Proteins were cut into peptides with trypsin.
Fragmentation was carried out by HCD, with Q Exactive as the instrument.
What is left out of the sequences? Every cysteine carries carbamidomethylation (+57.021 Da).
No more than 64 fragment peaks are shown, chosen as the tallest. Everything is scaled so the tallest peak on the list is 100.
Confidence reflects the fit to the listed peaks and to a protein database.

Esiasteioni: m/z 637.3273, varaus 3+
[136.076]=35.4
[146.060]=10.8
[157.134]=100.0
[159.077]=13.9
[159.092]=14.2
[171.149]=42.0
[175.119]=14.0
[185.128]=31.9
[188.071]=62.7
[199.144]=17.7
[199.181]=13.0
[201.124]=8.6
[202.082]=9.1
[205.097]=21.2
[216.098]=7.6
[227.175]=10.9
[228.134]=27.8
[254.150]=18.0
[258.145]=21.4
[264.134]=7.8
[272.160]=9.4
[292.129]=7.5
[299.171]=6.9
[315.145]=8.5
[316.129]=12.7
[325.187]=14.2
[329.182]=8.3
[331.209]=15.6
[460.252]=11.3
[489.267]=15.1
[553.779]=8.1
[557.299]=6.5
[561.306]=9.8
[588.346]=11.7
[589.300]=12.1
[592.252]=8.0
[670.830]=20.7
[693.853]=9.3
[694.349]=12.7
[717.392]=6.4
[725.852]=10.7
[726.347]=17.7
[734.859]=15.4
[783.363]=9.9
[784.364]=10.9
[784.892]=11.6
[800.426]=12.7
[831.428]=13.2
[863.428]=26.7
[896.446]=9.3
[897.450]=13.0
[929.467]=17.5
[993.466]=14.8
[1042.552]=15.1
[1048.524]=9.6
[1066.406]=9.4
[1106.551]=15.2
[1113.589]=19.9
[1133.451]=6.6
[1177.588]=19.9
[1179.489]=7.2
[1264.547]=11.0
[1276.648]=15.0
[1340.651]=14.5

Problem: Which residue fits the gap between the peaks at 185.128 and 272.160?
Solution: The residue mass of serine (S) is 87.032, which matches the gap of 87.032.

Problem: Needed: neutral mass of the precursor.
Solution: By the relation M = (m/z − 1.00728) × 3, M is 1908.960 Da.

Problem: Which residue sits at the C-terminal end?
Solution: R, arginine.

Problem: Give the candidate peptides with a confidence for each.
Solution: AISAVQYALEM[Oxidation]EKEGVR
Match probability: 99%

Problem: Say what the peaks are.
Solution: 136.076 = Y immonium | 157.134 = a2 | 159.077 = int(SA) | 175.119 = y1 | 185.128 = b2 | 201.124 = int(IS) | 228.134 = int(VQ) | 254.150 = b3-H2O | 258.145 = int(EK) | 264.134 = int(QY-CO) | 272.160 = b3 | 292.129 = int(QY) | 299.171 = int(AVQ) | 325.187 = b4-H2O | 331.209 = y3 | 460.252 = y4 | 553.779 = y9(2+) | 557.299 = y10-CH4SO(2+) | 588.346 = y5 | 589.300 = y10(2+) | 670.830 = y11(2+) | 717.392 = y6 | 726.347 = y12-NH3(2+) | 734.859 = y12(2+) | 800.426 = y7-CH4SO | 831.428 = y15-CH4SO(2+) | 863.428 = y15(2+) | 929.467 = y8-CH4SO | 993.466 = y8 | 1042.552 = y9-CH4SO | 1106.551 = y9 | 1113.589 = y10-CH4SO | 1177.588 = y10 | 1276.648 = y11-CH4SO | 1340.651 = y11

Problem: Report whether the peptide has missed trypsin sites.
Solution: The number of missed sites is 1: after K13.